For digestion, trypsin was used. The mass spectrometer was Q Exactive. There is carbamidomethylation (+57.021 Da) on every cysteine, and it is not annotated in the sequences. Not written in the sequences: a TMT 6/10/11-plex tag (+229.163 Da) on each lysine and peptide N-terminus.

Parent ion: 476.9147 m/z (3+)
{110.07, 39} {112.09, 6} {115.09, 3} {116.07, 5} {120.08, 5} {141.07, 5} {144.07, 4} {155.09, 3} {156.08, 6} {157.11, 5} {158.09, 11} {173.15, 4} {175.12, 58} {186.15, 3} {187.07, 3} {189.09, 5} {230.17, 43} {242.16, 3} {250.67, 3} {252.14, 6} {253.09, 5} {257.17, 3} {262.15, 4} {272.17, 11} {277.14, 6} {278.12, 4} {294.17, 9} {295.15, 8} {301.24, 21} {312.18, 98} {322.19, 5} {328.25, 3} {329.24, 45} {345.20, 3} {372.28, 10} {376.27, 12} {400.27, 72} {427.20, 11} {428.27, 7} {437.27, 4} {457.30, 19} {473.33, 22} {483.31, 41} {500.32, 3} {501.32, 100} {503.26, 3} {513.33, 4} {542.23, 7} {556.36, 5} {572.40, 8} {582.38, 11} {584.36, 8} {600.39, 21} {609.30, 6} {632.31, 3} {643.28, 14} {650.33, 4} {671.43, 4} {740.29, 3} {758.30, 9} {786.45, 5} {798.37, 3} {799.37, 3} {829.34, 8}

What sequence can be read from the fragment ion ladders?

A precursor at m/z 476.9147 with charge 3+ means a neutral mass of 1427.722 Da.

Here is the y series, read from the C-terminus and starting from water plus a proton (19.018):
y1 175.12: +156.10 = R
y2 312.18: +137.06 = H
y3 427.20: +115.02 = D
y4 542.23: +115.03 = D
y5 643.28: +101.05 = T
y6 758.30: +115.02 = D
y7 829.34: +71.04 = A
How far from the last y ion to MH+? 599.39 = unidentified residues

b ions: N-terminus first, starting mass one proton (1.007):
b1 329.24: +328.23 = V with the terminal +229.16
b2 400.27: +71.03 = A
b3 501.32: +101.05 = T
b4 600.39: +99.07 = V
b5 671.43: +71.04 = A
b6 786.45: +115.02 = D

The sequence assigned to this spectrum is VATVADTDDHR, and its computed mass is 1427.721 Da.

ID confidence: 99%
Peaks accounted for: 110.07 -> imm(H), 112.09 -> imm(R-NH3), 157.11 -> y1-H2O, 158.09 -> y1-NH3, 175.12 -> y1, 187.07 -> int. AD, 230.17 -> intact tag, 253.09 -> int. DH, 294.17 -> y2-H2O, 295.15 -> y2-NH3, 301.24 -> a1, 312.18 -> y2, 329.24 -> b1, 372.28 -> a2, 400.27 -> b2, 427.20 -> y3, 473.33 -> a3, 483.31 -> b3-H2O, 501.32 -> b3, 542.23 -> y4, 572.40 -> a4, 582.38 -> b4-H2O, 600.39 -> b4, 643.28 -> y5, 671.43 -> b5, 740.29 -> y6-H2O, 758.30 -> y6, 786.45 -> b6, 829.34 -> y7